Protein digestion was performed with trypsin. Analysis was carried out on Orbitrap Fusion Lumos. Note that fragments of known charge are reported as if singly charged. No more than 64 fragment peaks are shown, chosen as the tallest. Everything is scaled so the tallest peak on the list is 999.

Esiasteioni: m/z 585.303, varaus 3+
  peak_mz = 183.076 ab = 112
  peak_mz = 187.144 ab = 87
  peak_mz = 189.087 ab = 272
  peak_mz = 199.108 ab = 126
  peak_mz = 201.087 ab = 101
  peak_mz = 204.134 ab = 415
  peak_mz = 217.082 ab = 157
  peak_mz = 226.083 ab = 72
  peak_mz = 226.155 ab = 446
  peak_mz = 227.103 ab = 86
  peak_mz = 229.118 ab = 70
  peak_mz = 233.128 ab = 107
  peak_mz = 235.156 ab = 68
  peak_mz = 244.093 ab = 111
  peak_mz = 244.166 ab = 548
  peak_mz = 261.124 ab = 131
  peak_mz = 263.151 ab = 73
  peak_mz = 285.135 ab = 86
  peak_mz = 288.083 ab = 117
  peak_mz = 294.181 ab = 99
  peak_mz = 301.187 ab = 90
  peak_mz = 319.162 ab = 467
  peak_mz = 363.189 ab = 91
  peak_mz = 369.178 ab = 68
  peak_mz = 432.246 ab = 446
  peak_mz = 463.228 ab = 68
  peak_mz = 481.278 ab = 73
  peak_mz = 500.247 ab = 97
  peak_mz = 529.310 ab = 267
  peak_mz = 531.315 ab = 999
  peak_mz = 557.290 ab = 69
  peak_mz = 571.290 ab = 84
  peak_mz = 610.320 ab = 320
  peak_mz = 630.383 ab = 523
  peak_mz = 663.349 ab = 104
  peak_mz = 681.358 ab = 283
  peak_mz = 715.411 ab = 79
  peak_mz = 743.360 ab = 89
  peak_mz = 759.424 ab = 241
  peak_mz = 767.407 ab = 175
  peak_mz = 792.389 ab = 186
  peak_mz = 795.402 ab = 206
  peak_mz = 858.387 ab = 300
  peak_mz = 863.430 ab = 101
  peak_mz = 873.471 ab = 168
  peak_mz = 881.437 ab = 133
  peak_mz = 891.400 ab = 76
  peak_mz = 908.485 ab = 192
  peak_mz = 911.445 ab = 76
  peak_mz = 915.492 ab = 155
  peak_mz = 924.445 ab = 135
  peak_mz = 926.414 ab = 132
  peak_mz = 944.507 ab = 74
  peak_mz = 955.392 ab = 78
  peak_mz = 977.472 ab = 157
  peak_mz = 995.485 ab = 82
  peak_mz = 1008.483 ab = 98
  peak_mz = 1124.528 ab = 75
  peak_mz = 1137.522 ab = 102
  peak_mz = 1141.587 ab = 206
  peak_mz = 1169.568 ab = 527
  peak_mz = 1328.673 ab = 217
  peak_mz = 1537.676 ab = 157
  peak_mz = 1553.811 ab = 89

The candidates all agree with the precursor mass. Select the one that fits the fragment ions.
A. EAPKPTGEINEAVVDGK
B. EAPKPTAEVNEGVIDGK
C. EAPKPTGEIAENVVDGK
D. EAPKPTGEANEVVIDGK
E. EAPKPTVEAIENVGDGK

Best fit: D

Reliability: 0.99
Labelled peaks:
531.32,y5
630.38,y6
319.16,y3
226.16,PK internal
432.25,y4
204.13,y2
610.32,PKPTGE internal
681.36,b7
759.42,y7
1328.67,y13
795.40,b16-H2O++
792.39,b8-H2O
873.47,y8
977.47,b10-H2O
881.44,b9
199.11,PT internal
183.08,b2-H2O
244.09,NE internal
663.35,b7-H2O
201.09,b2
863.43,b9-H2O
1553.81,y15
995.49,b10
1124.53,b11
944.51,y9
481.28,PKPTG internal
226.08,NE-H2O internal
229.12,EV internal